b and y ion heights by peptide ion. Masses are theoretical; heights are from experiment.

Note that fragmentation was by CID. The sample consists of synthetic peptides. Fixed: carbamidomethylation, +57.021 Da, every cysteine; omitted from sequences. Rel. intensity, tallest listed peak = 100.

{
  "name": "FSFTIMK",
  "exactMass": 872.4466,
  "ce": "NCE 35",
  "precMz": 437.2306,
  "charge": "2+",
  "mz_values": [147.113, 235.108, 278.153, 320.180, 363.696, 382.176, 391.237, 483.224, 492.285, 596.308, 639.353, 726.385, 727.348],
  "intensity_values": [3, 34, 4, 2, 1, 1, 3, 1, 11, 1, 100, 30, 10],
  "assignment": ["y1", "b2", "y2", "y5^2", "y6^2", "b3", "y3", "b4", "y4", "b5", "y5", "y6", "b6"]
}

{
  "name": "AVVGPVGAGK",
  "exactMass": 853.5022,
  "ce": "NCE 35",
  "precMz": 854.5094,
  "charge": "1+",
  "mz_values": [270.181, 275.171, 327.203, 332.193, 424.255, 431.261, 523.324, 528.314, 580.345, 585.336, 651.382, 684.404, 708.404, 783.472],
  "intensity_values": [1, 1, 2, 28, 10, 3, 10, 35, 8, 100, 26, 69, 9, 3],
  "assignment": ["b3", "y3", "b4", "y4", "b5", "y5", "b6", "y6", "b7", "y7", "b8", "y8", "b9", "y9"]
}

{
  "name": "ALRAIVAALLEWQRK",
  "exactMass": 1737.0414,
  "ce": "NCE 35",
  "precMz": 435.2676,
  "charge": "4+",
  "mz_values": [147.113, 171.118, 185.128, 206.455, 206.637, 249.470, 263.179, 287.164, 303.214, 309.180, 312.713, 324.859, 341.230, 348.232, 348.538, 372.217, 383.750, 405.240, 412.267, 430.243, 431.272, 440.292, 442.935, 486.785, 496.834, 518.647, 522.303, 525.351, 531.319, 556.342, 557.822, 607.356, 617.352, 624.419, 654.395, 695.456, 699.417, 766.493, 879.577],
  "intensity_values": [1, 1, 2, 1, 1, 24, 6, 1, 1, 2, 16, 2, 2, 12, 12, 18, 4, 20, 3, 2, 1, 1, 1, 16, 1, 9, 42, 15, 9, 3, 100, 18, 1, 9, 1, 2, 1, 1, 1],
  "assignment": ["y1", "b3^2", "b2", "y4^3", "b4^2", "y5^3", "b5^2", "y6^3", "y2", "y4^2", "b6^2", "y7^3", "b3", "b7^2", "y8^3", "y9^3", "b8^2", "y10^3", "b4", "y6^2", "y3", "b9^2", "y11^3", "y7^2", "b10^2", "y13^3", "y8^2", "b5", "b14^3", "y14^3", "y9^2", "y10^2", "y4", "b6", "b12^2", "b7", "y12^2", "b8", "b9"]
}

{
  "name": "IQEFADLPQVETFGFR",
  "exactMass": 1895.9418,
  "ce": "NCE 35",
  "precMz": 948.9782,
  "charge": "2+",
  "mz_values": [322.187, 371.193, 379.209, 492.251, 518.261, 526.277, 540.777, 589.298, 597.319, 627.325, 654.833, 690.351, 704.325, 756.367, 763.886, 817.409, 828.407, 855.436, 892.436, 914.462, 983.495, 1042.520, 1080.547, 1141.589, 1193.631, 1270.631, 1308.658, 1371.679, 1379.695, 1518.747, 1526.764, 1575.769, 1655.806, 1722.837, 1783.865],
  "intensity_values": [1, 2, 4, 1, 2, 4, 1, 2, 1, 10, 1, 1, 8, 12, 1, 26, 3, 4, 2, 1, 2, 2, 100, 7, 15, 5, 15, 3, 9, 5, 6, 1, 5, 2, 1],
  "assignment": ["y2", "b3", "y3", "y8^2", "b4", "y4", "y9^2", "b5", "y10^2", "y5", "y11^2", "y12^2", "b6", "y6", "y13^2", "b7", "y14^2", "y7", "y15^2", "b8", "y8", "b9", "y9", "b10", "y10", "b11", "y11", "b12", "y12", "b13", "y13", "b14", "y14", "b15", "y15"]
}

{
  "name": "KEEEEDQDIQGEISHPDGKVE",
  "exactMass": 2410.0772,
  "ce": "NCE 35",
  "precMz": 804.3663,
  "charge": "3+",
  "mz_values": [247.129, 258.145, 274.140, 323.140, 375.224, 387.187, 391.196, 432.245, 434.712, 491.254, 502.196, 516.230, 547.272, 555.775, 558.738, 584.286, 644.325, 645.273, 648.315, 651.278, 704.857, 715.799, 760.300, 762.370, 772.342, 781.384, 815.858, 826.400, 868.416, 884.387, 888.358, 932.913, 948.435, 981.500, 990.427, 1003.385, 1012.956, 1018.938, 1077.477, 1082.985, 1110.543, 1116.469, 1141.998, 1167.564, 1244.528, 1295.623, 1301.549, 1408.707, 1430.592, 1523.734, 1543.676, 1630.708, 1651.792, 1766.819, 1767.767, 1979.846],
  "intensity_values": [7, 2, 1, 1, 1, 4, 5, 21, 5, 6, 11, 9, 5, 2, 4, 13, 83, 38, 6, 9, 30, 15, 33, 19, 6, 15, 2, 10, 30, 65, 9, 1, 13, 23, 65, 74, 14, 9, 31, 100, 5, 33, 53, 32, 15, 6, 2, 2, 9, 1, 5, 6, 1, 1, 3, 1],
  "assignment": ["y2", "b2", "y5^2", "b5^2", "y3", "b3", "y7^2", "y4", "y8^2", "y9^2", "b8^2", "b4", "y5", "y10^2", "b9^2", "y11^2", "y6", "b5", "y12^2", "b11^2", "y13^2", "b12^2", "b6", "y14^2", "b13^2", "y7", "b14^2", "y15^2", "y8", "b15^2", "b7", "b16^2", "y17^2", "y9", "b17^2", "b8", "y18^2", "b18^2", "y19^2", "b19^2", "y10", "b9", "y20^2", "y11", "b10", "y12", "b11", "y13", "b12", "y14", "b13", "b14", "y15", "y16", "b15", "b17"]
}

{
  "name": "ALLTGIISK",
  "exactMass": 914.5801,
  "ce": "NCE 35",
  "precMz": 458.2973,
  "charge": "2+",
  "mz_values": [147.113, 185.128, 234.145, 259.171, 298.213, 347.229, 366.237, 399.260, 422.779, 517.334, 569.366, 618.382, 682.450, 731.466, 769.482, 844.550],
  "intensity_values": [1, 37, 6, 1, 18, 6, 18, 17, 3, 24, 4, 47, 5, 100, 2, 1],
  "assignment": ["y1", "b2", "y2", "y5^2", "b3", "y3", "y7^2", "b4", "y8^2", "y5", "b6", "y6", "b7", "y7", "b8", "y8"]
}